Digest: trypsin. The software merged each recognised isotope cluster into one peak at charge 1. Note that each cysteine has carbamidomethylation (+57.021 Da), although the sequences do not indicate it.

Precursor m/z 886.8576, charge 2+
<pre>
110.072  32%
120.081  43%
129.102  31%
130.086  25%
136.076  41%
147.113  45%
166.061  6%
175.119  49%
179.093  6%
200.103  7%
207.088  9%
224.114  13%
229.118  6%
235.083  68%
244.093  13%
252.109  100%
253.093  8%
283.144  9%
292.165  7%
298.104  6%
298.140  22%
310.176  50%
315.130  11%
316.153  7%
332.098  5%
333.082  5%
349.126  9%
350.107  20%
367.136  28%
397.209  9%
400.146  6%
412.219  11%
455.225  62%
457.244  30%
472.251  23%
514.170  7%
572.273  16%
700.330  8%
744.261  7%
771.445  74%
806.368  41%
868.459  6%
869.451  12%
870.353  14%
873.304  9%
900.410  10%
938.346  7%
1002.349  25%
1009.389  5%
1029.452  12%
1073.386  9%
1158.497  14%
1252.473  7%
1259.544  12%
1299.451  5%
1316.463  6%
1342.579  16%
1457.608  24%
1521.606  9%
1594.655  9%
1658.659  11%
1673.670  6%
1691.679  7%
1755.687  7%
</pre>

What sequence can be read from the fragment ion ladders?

The neutral mass calculated from the precursor m/z 886.8576 and charge 2+ is 1771.701 Da.

y series, C-terminal end first, starting from the mass of water plus a proton (19.018):
y1 147.113: +128.095 = K
y2 310.176: +163.063 = Y
y3 457.244: +147.068 = F
y4 572.273: +115.029 = D
y5 700.330: +128.057 = Q
y7 900.410: +200.080 = a mass that would fit A + E
y8 1029.452: +129.042 = E
y9 1158.497: +129.045 = E
y10 1259.544: +101.047 = T
y12 1521.606: +262.062 = a mass that would fit D + M(+15.99), or M + M
y13 1658.659: +137.053 = H
Last y -> MH+ (whole peptide): 114.05 = N

b series read N-terminus first; origin at a proton (1.007):
b2 252.109: +251.102 = a mass that would fit H + N
b3 367.136: +115.027 = D
b4 514.170: +147.034 = M(+15.99)
b6 744.261: +230.091 = a mass that would fit E + T, or M + V
b7 873.304: +129.043 = E
b8 1002.349: +129.045 = E
b9 1073.386: +71.037 = A
b11 1316.463: +243.077 = a mass that would fit D + Q, or E + N
What remains between the final b ion and the whole peptide (MH+, less water)? 438.23 = a gap, left open

So the match is NHDM[Oxidation]TEEEAQDFYK, and its mass works out to 1771.700 Da.

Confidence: almost certain
Explained peaks:
ion	m/z
H immonium	110.072
F immonium	120.081
y1-H2O	129.102
y1-NH3	130.086
Y immonium	136.076
y1	147.113
internal AQ	200.103
a2	224.114
b2-NH3	235.083
internal QD	244.093
b2	252.109
internal HD	253.093
y2-H2O	292.165
y2	310.176
internal AQD	315.130
b3-H2O	349.126
b3-NH3	350.107
b3	367.136
y3	457.244
b4	514.170
y4	572.273
y5	700.330
b6	744.261
b7	873.304
y7	900.410
b8-CH4SO	938.346
b8	1002.349
b9-CH4SO	1009.389
y8	1029.452
b9	1073.386
y9	1158.497
b11-CH4SO	1252.473
y10	1259.544
b11-NH3	1299.451
b11	1316.463
y11-CH4SO	1342.579
y12-CH4SO	1457.608
y12	1521.606
y13	1658.659